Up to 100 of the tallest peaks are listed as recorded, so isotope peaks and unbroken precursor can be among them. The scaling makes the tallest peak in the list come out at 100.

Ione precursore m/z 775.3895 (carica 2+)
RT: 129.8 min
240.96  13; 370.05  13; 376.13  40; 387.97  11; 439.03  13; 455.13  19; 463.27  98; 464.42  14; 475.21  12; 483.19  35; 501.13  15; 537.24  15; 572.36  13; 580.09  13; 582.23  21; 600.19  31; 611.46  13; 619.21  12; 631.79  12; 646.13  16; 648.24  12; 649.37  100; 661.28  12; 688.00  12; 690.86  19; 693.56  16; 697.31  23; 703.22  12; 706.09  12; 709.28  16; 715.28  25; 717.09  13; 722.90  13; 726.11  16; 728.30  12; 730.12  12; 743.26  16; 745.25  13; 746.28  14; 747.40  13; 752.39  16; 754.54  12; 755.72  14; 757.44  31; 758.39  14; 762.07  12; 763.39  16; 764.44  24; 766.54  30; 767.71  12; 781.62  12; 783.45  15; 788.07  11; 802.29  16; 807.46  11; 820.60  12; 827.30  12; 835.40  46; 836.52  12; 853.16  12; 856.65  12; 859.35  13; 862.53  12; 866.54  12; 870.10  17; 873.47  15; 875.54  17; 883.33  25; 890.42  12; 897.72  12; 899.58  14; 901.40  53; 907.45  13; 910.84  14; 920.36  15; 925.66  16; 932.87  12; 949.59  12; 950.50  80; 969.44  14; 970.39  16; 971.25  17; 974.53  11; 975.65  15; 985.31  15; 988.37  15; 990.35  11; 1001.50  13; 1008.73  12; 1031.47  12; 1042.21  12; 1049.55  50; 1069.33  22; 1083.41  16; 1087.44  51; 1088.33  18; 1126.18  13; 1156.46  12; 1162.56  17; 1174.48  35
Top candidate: EEEIVDWWSK(+229.16)
Match probability: 0.99
Lower-ranked matches: none found
Modified residues: a TMT 6/10/11-plex tag on K10
Chemical formula: C69[13C]4H105N14[15N]O22
Calculated mass: 1548.7663 Da
Bond coverage: 7 of 9
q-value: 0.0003
Protein match: Myoferlin (MYOF, Q9NZM1)
Protein's organism: Homo sapiens
Precursor neutral mass: 1548.764 Da
Stretches of unproven order: none
Fragment assignments:
- 240.96: b2-18
- 370.05: b3-18
- 376.13: y1
- 463.27: y2
- 464.42: y2 isotope
- 483.19: b4-18
- 501.13: b4
- 582.23: b5-18
- 600.19: b5
- 649.37: y3
- 697.31: b6-18
- 715.28: b6
- 766.54: precursor-18^2
- 835.40: y4
- 836.52: y4 isotope
- 883.33: b7-18
- 901.40: b7
- 950.50: y5
- 1031.47: y6-18
- 1049.55: y6
- 1087.44: b8
- 1088.33: b8 isotope
- 1156.46: b9-18
- 1162.56: y7
- 1174.48: b9

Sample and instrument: The sample comes from Homo sapiens. The study engineers an Fc-based transport vehicle binding CD98hc (SLC3A2) to carry antibodies across the blood-brain barrier, and characterises its kinetics and biodistribution in knock-in mice and cynomolgus monkeys. These runs are TMT-multiplexed proteomics of isolated brain vessels (capillaries), likely used to profile membrane transporter targets such as CD98hc at the blood-brain barrier. The runs are two TMT sets, each split into 8 high-pH fractions. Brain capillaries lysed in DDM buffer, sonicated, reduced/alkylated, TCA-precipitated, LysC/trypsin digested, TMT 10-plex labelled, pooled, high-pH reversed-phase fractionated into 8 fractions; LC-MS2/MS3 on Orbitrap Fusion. The proteins underwent trypsin digestion. Fragment spectra were generated by CID and measured on Orbitrap Fusion. Expect fragment mass errors of up to 0.5 m/z.